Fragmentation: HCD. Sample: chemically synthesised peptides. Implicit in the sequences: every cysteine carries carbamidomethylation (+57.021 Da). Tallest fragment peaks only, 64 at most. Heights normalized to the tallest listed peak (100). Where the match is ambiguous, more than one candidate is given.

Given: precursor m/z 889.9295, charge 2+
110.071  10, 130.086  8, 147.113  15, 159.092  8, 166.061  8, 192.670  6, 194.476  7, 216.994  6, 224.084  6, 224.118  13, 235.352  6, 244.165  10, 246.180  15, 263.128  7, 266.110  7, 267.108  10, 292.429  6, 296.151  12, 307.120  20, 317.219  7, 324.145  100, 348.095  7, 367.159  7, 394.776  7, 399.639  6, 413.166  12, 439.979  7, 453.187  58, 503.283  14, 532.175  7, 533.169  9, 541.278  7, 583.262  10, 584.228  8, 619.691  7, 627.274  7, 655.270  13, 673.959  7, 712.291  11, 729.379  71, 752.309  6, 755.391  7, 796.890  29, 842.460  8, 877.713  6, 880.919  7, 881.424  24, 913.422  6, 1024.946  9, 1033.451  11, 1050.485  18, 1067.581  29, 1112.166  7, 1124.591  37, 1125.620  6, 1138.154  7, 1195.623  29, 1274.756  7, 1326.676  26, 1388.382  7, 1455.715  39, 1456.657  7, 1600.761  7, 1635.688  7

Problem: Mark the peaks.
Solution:
m/z 324.15: b2
m/z 729.38: y7
m/z 453.19: b3
m/z 1455.72: y14
m/z 1124.59: y11
m/z 796.89: y15^2+
m/z 1195.62: y12
m/z 1067.58: y10
m/z 1326.68: y13
m/z 881.42: prec-NH3^2+
m/z 1050.49: b9
m/z 246.18: y2
m/z 147.11: y1
m/z 503.28: y5
m/z 655.27: b5
m/z 296.15: a2
m/z 413.17: internal PEGE
m/z 712.29: b6
m/z 1033.45: b9-NH3
m/z 267.11: internal HE
m/z 110.07: immonium H
m/z 842.46: y8
m/z 130.09: y1-NH3
m/z 159.09: immonium W
m/z 584.23: b4
m/z 317.22: y3
m/z 627.27: a5
m/z 880.92: prec-H2O^2+

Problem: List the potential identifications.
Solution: WHEMAGPQLPEGEAVK
Confidence: very high, 99%

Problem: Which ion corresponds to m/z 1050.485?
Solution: m/z 1050.485 is b9: the first 9 residues (WHEMAGPQL), charge 1+.

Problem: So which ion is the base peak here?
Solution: Assignment for m/z 324.145: b2, i.e. the first 2 residues (WH), charge 1+.

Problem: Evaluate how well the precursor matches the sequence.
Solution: Theoretical m/z = 889.9302, thus error = -0.7 ppm.